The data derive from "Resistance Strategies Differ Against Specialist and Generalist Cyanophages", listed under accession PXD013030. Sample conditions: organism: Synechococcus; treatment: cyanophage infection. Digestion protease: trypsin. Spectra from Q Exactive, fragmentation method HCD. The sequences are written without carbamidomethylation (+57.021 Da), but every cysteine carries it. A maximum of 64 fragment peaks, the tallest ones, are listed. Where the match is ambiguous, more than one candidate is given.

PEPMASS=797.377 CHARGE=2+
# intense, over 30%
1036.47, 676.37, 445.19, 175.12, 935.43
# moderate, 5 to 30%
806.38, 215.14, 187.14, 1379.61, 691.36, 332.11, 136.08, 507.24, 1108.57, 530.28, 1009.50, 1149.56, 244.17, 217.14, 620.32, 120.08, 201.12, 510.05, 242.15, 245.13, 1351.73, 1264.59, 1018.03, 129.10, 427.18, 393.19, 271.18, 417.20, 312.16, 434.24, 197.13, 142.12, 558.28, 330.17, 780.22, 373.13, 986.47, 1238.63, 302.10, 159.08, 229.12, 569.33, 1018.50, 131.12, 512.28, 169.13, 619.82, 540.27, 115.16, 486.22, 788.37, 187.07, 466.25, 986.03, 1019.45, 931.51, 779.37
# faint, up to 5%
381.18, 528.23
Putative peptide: LTDDITEDALNSMR [99%]
Elemental formula: C64H108N18O27S
Monoisotopic mass: 1592.7352 Da
Explained intensity: 58%
Measured neutral mass: 1592.739 Da
Residues whose order the peaks leave open: L1-T2, S12-M13
Peak labels:
1036.47 y9+
445.19 b4+
175.12 y1+
935.43 y8+
806.38 y7+
215.14 b2+
187.14 a2+
1379.61 y12+
691.36 y6+
332.11 internal-TDD
507.24 y4+
530.28 a5+
1149.56 y10+
620.32 y5+
201.12 internal-DI-CO
1264.59 y11+
427.18 b4-H2O+
393.19 y3+
417.20 a4+
312.16 b3-H2O+
197.13 b2-H2O+
558.28 b5+
330.17 b3+
159.08 internal-DA-CO
229.12 internal-DI
540.27 b5-H2O+
788.37 b7+
187.07 internal-DA
1019.45 y9-NH3+